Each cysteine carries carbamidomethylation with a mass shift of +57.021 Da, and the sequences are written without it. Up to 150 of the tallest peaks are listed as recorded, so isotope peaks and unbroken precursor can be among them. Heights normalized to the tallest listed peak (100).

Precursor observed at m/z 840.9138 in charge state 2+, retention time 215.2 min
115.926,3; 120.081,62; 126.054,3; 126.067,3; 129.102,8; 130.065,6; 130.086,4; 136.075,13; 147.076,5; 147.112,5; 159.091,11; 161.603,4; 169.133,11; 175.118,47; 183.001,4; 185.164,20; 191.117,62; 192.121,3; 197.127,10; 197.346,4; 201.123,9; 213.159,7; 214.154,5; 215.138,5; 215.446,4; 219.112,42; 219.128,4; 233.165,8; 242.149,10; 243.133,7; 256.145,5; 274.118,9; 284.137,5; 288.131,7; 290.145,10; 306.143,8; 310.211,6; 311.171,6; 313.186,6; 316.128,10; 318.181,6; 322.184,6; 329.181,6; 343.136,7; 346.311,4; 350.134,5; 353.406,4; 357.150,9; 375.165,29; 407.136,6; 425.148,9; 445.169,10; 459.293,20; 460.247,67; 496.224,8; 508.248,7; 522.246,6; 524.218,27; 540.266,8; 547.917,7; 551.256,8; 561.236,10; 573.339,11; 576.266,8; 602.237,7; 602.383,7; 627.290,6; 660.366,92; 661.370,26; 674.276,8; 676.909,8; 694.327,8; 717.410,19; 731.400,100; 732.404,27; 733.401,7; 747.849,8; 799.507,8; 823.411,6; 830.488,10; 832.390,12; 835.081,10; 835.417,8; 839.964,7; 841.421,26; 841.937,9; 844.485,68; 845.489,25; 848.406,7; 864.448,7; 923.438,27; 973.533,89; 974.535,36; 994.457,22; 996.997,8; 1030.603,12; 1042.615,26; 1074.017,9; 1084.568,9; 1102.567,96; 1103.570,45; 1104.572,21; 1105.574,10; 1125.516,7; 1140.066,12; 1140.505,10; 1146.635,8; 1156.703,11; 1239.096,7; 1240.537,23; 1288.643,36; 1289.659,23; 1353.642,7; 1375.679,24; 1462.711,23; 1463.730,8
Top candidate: AFSSWEELASLGLDR (prob. 99%)
Modifications: none | Molecular formula: C75H113N19O25 | Mass error: -1.5 ppm | Matched intensity: 62% | Cleavages seen: 12 of 14 | Protein: Splicing factor 3A subunit 3 (SF3A3, Q12874) | Position in protein: 248-262 | Observed mass: 1679.813 Da
Peak labels:
- 175.118: y1
- 290.145: y2
- 460.247: y4
- 573.339: y5
- 660.366: y6
- 731.400: y7
- 844.485: y8
- 973.533: y9
- 1102.567: y10
- 1288.643: y11
- 1375.679: y12
- 1462.711: y13
- 219.112: b2
- 306.143: b3
- 1084.568: y10-H2O
- 288.131: b3-H2O
- 375.165: b4-H2O
- 191.117: a2
- 832.390: precursor-NH3^2
- 201.123: int. SL
- 215.138: int. EL-CO
- 243.133: int. EL
- 274.118: int. SW
- 316.128: int. WE
- 329.181: int. ASLG
- 445.169: int. WEE
- 120.081: imm. F
- 159.091: imm. W
- 192.121: a2 isotope
- 661.370: y6 isotope
- 732.404: y7 isotope
- 733.401: y7 2nd isotope
- 845.489: y8 isotope
- 974.535: y9 isotope
- 1103.570: y10 isotope
- 1104.572: y10 2nd isotope
- 1105.574: y10 3rd isotope

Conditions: The sample under study is from Homo sapiens. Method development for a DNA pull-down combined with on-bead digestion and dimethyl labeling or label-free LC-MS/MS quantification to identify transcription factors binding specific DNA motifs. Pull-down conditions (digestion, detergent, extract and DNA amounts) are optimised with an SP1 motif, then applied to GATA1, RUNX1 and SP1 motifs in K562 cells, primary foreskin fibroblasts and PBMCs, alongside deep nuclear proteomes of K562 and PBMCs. Experimental condition: strain: K562; treatment: none (nuclear proteome); extract: nuclear extract, FASP digest; method: label-free, UPS2 spike-in. MS2 fragmentation method: HCD.